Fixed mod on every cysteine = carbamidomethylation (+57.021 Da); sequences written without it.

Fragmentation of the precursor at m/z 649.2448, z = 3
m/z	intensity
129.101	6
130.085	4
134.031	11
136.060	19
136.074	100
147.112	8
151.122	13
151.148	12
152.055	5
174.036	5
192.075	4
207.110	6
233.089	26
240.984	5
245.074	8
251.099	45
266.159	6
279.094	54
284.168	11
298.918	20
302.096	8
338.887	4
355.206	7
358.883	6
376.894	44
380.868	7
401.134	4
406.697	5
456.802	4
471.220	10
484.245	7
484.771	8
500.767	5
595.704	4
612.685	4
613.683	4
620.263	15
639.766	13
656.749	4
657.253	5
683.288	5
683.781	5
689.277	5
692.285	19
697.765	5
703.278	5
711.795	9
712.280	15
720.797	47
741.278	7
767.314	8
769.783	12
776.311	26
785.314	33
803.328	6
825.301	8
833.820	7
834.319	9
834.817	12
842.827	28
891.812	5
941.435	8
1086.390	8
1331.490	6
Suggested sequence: YDEGSGGS(ph)GDEGRDEAHK
Confidence: almost certain, 98%
Next best: none close
Mods: phosphorylation on S8
Error: +0.1 ppm
Cleavages seen: 11 of 17
Protein: ATP-dependent DNA helicase Q5 (RECQL5, O94762)
Location: 484-501
Species: Homo sapiens
Measured neutral mass: 1944.713 Da
Order not shown by the fragments: G6-D10, G12-D14
Fragment matches:
ion	m/z
y1	147.112
y2	284.168
y3	355.206
y4	484.245
y7++	406.697
y8	941.435
y8++	471.220
y13++	697.765
y14++	741.278
y15++	769.783
y16++	834.319
y17++	891.812
b2	279.094
y1-H2O	129.101
y1-NH3	130.085
y2-H2O	266.159
y12-H3PO4++	620.263
y14-H3PO4++	692.285
y15-H3PO4++	720.797
y16-H3PO4++	785.314
y16-H2O++	825.301
y17-H3PO4++	842.827
a2	251.099
DE internal	245.074
DEG internal	302.096
imm. Y	136.074
y16++ isotope	834.817

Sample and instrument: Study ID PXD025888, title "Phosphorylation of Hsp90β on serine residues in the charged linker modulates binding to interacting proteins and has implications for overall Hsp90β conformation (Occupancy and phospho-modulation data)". Sample: Homo sapiens. Instrument for these spectra: Orbitrap Fusion.